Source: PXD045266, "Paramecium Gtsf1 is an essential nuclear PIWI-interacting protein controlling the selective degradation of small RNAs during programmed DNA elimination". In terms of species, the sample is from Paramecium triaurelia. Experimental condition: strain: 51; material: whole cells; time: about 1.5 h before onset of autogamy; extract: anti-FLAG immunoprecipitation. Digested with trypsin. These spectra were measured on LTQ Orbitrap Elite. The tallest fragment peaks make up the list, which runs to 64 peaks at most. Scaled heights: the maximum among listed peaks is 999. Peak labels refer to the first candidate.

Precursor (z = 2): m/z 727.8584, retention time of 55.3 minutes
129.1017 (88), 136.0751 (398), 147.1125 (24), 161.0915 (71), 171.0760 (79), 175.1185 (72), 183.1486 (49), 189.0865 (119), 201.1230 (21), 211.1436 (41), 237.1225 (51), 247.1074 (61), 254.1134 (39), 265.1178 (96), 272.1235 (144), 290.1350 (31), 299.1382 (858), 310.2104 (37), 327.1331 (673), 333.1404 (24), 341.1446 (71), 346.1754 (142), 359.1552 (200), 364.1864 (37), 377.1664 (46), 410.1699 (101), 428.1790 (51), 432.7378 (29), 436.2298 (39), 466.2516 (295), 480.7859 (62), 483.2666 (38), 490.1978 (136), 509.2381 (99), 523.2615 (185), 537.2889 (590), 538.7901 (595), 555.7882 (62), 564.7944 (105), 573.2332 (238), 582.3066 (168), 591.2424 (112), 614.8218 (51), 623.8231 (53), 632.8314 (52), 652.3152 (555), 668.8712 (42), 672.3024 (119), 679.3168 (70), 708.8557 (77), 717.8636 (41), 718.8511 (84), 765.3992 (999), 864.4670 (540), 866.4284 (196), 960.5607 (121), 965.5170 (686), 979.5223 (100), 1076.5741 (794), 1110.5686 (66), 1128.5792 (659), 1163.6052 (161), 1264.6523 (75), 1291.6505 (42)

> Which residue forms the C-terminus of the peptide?
Arginine, written R.

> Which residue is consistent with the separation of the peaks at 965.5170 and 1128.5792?
A gap of 163.0622 fits tyrosine (Y), residue mass 163.0633.

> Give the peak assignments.
175.1185 y1 +R | 466.2516 y4 +PGH | 537.2889 y5 +A | 652.3152 y6 +D | 765.3992 y7 +I | 864.4670 y8 +V | 432.7378 y8^2 | 965.5170 y9 +T | 483.2666 y9^2 | 1128.5792 y10 +Y | 564.7944 y10^2 | 1291.6505 y11 +Y | 327.1331 b2 +YY | 490.1978 b3 +Y | 591.2424 b4 +T | 1110.5686 y10-H2O | 555.7882 y10-H2O^2 | 573.2332 b4-H2O | 672.3024 b5-H2O | 299.1382 a2 | 718.8511 precursor-H2O^2 | 201.1230 int. TV | 237.1225 int. YT-CO | 247.1074 int. YT-H2O | 265.1178 int. YT | 341.1446 int. DAPG | 346.1754 int. YTV-H2O | 364.1864 int. YTV | 410.1699 int. YYT-H2O | 428.1790 int. YYT | 136.0751 imm(Y)

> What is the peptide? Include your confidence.
YYYTVIDAPGHR (0.99)

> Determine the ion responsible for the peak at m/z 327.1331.
m/z 327.1331 represents b2, namely the first 2 residues (YY), charge 1+.